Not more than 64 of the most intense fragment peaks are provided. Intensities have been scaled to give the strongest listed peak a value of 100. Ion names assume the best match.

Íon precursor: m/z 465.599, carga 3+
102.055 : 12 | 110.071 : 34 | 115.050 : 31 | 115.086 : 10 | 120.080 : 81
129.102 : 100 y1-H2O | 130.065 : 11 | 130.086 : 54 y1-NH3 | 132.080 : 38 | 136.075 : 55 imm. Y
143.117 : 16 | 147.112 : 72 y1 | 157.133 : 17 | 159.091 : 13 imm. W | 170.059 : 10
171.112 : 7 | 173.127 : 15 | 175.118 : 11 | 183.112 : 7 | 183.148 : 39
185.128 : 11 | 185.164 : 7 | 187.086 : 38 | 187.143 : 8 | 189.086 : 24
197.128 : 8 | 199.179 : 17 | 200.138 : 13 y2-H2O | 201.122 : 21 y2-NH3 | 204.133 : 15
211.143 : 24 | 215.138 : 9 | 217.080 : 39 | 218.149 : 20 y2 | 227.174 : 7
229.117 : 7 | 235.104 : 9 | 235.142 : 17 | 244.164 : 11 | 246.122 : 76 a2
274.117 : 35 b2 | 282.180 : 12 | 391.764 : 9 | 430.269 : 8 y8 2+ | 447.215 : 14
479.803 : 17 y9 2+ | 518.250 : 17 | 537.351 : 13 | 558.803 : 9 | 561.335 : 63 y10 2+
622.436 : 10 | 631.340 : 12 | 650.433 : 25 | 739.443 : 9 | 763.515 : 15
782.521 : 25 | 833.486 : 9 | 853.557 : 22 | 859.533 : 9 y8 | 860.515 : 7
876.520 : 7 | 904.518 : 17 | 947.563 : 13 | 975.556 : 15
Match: SWYVSRLLTAAK, probability 0.90
Modifications: none
Formula: C65H103N17O17
Calculated mass: 1393.7718 Da
Matched intensity: 40%
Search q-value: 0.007
Precursor neutral mass: 1393.775 Da
Order not shown by the fragments: S1-W2, S5-A10

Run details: Digestion protease: trypsin. Instrument: Q Exactive Plus, HCD.